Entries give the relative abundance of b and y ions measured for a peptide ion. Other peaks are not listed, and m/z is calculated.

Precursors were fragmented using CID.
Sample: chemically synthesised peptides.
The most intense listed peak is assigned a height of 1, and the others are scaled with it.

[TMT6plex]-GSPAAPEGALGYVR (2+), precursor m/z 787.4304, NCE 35
287.192|0.12 [b(1)+]
374.224|0.35 [b(2)+]
437.251|0.02 [y(3)+]
471.276|0.01 [b(3)+]
481.259|0.02 [y(9)++]
494.272|0.05 [y(4)+]
542.314|0.44 [b(4)+]
607.356|0.05 [y(5)+]
613.351|0.76 [b(5)+]
678.393|0.02 [y(6)+]
710.403|0.02 [b(6)+]
735.415|0.65 [y(7)+]
839.446|0.38 [b(7)+]
864.457|0.04 [y(8)+]
896.468|0.06 [b(8)+]
961.510|1.00 [y(9)+]
967.505|0.22 [b(9)+]
1032.547|0.24 [y(10)+]
1080.589|0.16 [b(10)+]
1103.584|0.09 [y(11)+]
1137.610|0.12 [b(11)+]
1200.637|0.94 [y(12)+]
1287.669|0.15 [y(13)+]
1300.673|0.12 [b(12)+]
1399.742|0.14 [b(13)+]

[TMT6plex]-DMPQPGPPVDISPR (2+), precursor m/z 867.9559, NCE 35
272.172|0.03 [y(2)+]
345.197|0.51 [b(1)+]
359.204|0.06 [y(3)+]
440.748|0.02 [y(8)++]
472.288|1.00 [y(4)+]
476.238|0.46 [b(2)+]
517.785|0.02 [y(10)++]
573.290|0.09 [b(3)+]
587.315|0.07 [y(5)+]
630.341|0.01 [y(12)++]
695.861|0.04 [y(13)++]
701.349|0.89 [b(4)+]
783.436|0.05 [y(7)+]
798.402|0.03 [b(5)+]
855.423|0.15 [b(6)+]
880.489|0.15 [y(8)+]
937.510|0.08 [y(9)+]
952.476|0.02 [b(7)+]
1034.563|0.84 [y(10)+]
1148.597|0.06 [b(9)+]
1162.621|0.03 [y(11)+]
1259.674|0.72 [y(12)+]
1263.624|0.87 [b(10)+]
1376.708|0.08 [b(11)+]
1390.715|0.23 [y(13)+]
1463.740|0.06 [b(12)+]
1560.793|0.03 [b(13)+]

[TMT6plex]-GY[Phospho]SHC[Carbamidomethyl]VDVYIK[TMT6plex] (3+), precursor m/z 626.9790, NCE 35
376.276|0.44 [y(1)+]
377.660|0.19 [b(4)++]
433.763|0.02 [y(5)++]
457.675|0.17 [b(5)++]
489.360|0.38 [y(2)+]
507.209|0.31 [b(6)++]
530.221|0.02 [b(2)+]
563.312|0.04 [y(7)++]
564.723|1.00 [b(7)++]
614.257|0.50 [b(8)++]
617.253|0.17 [b(3)+]
652.423|0.43 [y(3)+]
675.358|0.01 [y(9)++]
695.789|0.33 [b(9)++]
751.492|0.22 [y(4)+]
752.331|0.20 [b(10)++]
754.312|0.09 [b(4)+]
796.873|0.07 [y(10)++]
866.518|0.24 [y(5)+]
914.343|0.01 [b(5)+]
965.587|0.08 [y(6)+]
1125.618|0.01 [y(7)+]

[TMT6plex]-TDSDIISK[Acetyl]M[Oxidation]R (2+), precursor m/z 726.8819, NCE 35
322.154|0.01 [y(2)+]
331.218|0.09 [b(1)+]
403.234|0.01 [y(6)++]
446.245|0.71 [b(2)+]
492.260|0.03 [y(3)+]
504.263|0.01 [y(8)++]
533.277|0.05 [b(3)+]
561.777|0.01 [y(9)++]
566.308|0.01 [b(8)++]
579.292|0.10 [y(4)+]
639.826|0.05 [b(9)++]
648.304|1.00 [b(4)+]
692.376|0.11 [y(5)+]
761.388|0.18 [b(5)+]
805.460|0.63 [y(6)+]
874.472|0.29 [b(6)+]
920.487|0.06 [y(7)+]
961.504|0.12 [b(7)+]
1007.519|0.37 [y(8)+]
1122.546|0.06 [y(9)+]
1131.609|0.07 [b(8)+]
1278.645|0.11 [b(9)+]